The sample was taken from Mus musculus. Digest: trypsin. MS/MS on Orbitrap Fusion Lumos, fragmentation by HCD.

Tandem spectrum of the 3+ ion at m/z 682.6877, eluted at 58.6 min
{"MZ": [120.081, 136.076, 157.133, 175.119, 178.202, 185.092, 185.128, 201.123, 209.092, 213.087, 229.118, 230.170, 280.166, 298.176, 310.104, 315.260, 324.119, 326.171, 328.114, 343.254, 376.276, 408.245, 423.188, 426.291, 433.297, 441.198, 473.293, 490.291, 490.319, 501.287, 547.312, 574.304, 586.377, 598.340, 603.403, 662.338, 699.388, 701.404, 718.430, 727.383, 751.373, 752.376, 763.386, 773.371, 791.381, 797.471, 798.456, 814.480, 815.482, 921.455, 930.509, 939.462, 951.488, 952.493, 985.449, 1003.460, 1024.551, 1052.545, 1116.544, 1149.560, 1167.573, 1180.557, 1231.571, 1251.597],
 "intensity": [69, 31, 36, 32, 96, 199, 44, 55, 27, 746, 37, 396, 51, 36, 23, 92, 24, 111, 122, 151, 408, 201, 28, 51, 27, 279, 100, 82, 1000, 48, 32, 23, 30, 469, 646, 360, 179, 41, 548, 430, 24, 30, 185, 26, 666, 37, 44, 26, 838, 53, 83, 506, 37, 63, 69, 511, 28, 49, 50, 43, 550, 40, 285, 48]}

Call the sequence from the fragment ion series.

The precursor ion at m/z 682.6877 carries charge 3+, so its neutral mass is 2045.041 Da.

Reading the y ions from the C-terminus, with water plus a proton (19.018) as the start:
y1 376.276: +357.258 = K(+229.16)
y2 490.319: +114.043 = N
y3 603.403: +113.084 = L/I
y4 718.430: +115.027 = D
y5 815.482: +97.052 = P
y6 930.509: +115.027 = D
The gap from the last y ion to the whole peptide (MH+) is 1115.54, which corresponds to a gap that this step does not resolve

Start at 1.007 (a proton) and follow the b series from the N-terminus:
b1 343.254: +342.247 = L/I with the terminal +229.16
b2 490.291: +147.037 = M(+15.99)
b3 547.312: +57.021 = G
b4 662.338: +115.026 = D
b5 791.381: +129.043 = E
b7 1003.460: +212.079 = a gap that could be D + P
b8 1116.544: +113.084 = L/I
b9 1231.571: +115.027 = D

Result: [+229.1629]-LM[+15.9949]GDE(212.079 Da)LDPDLNK[+229.1629], incomplete where a mass is shown. Each L may be isoleucine.

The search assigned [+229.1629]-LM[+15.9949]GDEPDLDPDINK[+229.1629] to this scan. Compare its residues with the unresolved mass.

PD weighs 212.080, for the gap of 212.079.
The peptide's calculated mass is 2045.039 Da.

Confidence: 0.99
Marked peaks:
mz,ion
185.092,int(PD-CO)
201.123,int(DL-CO)
213.087,int(PD)
229.118,int(DL)
230.170,intact tag
315.260,a1
326.171,int(PDL)
328.114,int(DPD)
343.254,b1
376.276,y1
408.245,y5 2+
426.291,b2-CH4SO
441.198,int(PDLD)
473.293,y2-NH3
490.291,b2
490.319,y2
547.312,b3
586.377,y3-NH3
598.340,b4-CH4SO
603.403,y3
662.338,b4
701.404,y4-NH3
718.430,y4
727.383,b5-CH4SO
763.386,a5
773.371,b5-H2O
791.381,b5
797.471,y5-H2O
798.456,y5-NH3
815.482,y5
930.509,y6
939.462,b7-CH4SO
985.449,b7-H2O
1003.460,b7
1052.545,b8-CH4SO
1116.544,b8
1167.573,b9-CH4SO
1231.571,b9